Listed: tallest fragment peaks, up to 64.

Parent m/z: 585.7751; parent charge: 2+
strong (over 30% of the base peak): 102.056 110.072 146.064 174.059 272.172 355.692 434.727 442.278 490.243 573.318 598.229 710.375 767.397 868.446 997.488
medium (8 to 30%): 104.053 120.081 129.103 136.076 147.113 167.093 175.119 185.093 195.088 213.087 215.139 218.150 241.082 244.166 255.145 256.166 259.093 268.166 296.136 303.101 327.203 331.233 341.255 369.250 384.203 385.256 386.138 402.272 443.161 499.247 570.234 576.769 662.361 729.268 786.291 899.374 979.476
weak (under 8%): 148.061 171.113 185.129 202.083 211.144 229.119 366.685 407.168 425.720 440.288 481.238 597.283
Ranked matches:
1. (ac)-METGHMGLPR: 99%
Calculated mass: 1169.5321 Da; Precursor mass error: +3.0 ppm; Bonds covered: 9 of 9; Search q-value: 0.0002; Source protein: Catenin beta-like (LOC116295444, A0A6P8I2I0); Position in protein: 1-10; Observed mass: 1169.536 Da
Peak labels: 573.32 = y5, 442.28 = y4, 767.40 = y7, 868.45 = y8, 174.06 = b1, 146.06 = a1, 110.07 = imm(H), 102.06 = imm(E), 355.69 = y6++, 272.17 = y2, 997.49 = y9, 490.24 = y9-H2O++, 434.73 = y8++, 710.38 = y6, 598.23 = b5, 303.10 = b2, 499.25 = y9++, 384.20 = y7++, 104.05 = imm(M), 255.15 = y2-NH3, 570.23 = a5, 175.12 = y1, 576.77 = prec-H2O++, 386.14 = b3-H2O, 786.29 = b7, 979.48 = y9-H2O, 195.09 = int. GH, 296.14 = int. TGH, 167.09 = int. GH-CO, 899.37 = b8, 729.27 = b6, 385.26 = y3, 443.16 = b4-H2O, 268.17 = int. GLP, 425.72 = y8-H2O++, 171.11 = int. GL, 211.14 = int. LP

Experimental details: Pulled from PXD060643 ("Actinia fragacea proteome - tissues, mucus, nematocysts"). Origin (species): Actinia fragacea. The sample: extract: SDT buffer protein extract, trypsin digest. The digestion used trypsin. Instrument = Q Exactive HF; fragmentation = HCD.